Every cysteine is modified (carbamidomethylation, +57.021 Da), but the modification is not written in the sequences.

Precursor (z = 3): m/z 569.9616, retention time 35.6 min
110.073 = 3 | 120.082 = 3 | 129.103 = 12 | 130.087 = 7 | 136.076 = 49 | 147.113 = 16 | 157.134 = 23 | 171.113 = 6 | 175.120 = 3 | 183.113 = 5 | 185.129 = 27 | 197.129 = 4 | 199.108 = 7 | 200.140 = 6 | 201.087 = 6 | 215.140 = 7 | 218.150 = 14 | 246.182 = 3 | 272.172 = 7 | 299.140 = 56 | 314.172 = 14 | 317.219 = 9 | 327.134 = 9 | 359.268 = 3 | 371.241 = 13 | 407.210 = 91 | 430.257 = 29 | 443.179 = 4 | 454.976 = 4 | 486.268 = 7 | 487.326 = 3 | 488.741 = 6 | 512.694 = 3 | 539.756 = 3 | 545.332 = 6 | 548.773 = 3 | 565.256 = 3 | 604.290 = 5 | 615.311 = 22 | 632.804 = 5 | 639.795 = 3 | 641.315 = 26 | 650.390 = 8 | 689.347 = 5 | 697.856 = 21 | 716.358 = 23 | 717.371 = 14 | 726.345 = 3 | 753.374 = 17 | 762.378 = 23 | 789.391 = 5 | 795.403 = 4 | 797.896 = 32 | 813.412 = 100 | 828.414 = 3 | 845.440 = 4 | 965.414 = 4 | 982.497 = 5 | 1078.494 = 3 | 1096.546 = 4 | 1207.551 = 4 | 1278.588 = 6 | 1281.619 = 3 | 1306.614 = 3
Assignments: 110.073 (imm(H)), 129.103 (y1-18), 130.087 (y1-17), 147.113 (y1), 157.134 (a2), 185.129 (b2), 200.140 (y2-18), 218.150 (y2), 314.172 (b3), 317.219 (y3), 545.332 (y5), 548.773 (y10(2+)), 604.290 (y11-17(2+)), 632.804 (y12-17(2+)), 641.315 (y12(2+)), 689.347 (y13-17(2+)), 697.856 (y13(2+)), 753.374 (y14-18(2+)), 762.378 (y14(2+)), 797.896 (y15(2+)), 828.414 (y8-17), 845.440 (y8), 982.497 (y9), 1096.546 (y10), 1281.619 (y12)
Possible peptides:
1. IAEIGQNHQGDLDVAK [near certain]
Modifications: none | Chemical formula: C72H118N22O26 | Calculated monoisotopic mass: 1706.8588 Da | Precursor mass error: +2.5 ppm | From protein: N-acetylneuraminate-9-phosphate synthase (NANS, Q9NR45) | Position in protein: 22-37 | Protein's organism: Homo sapiens | Order not shown by the fragments: G5-Q6, Q9-D11, L12-D13

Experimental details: Taxonomy: Homo sapiens. Dissociation method: HCD.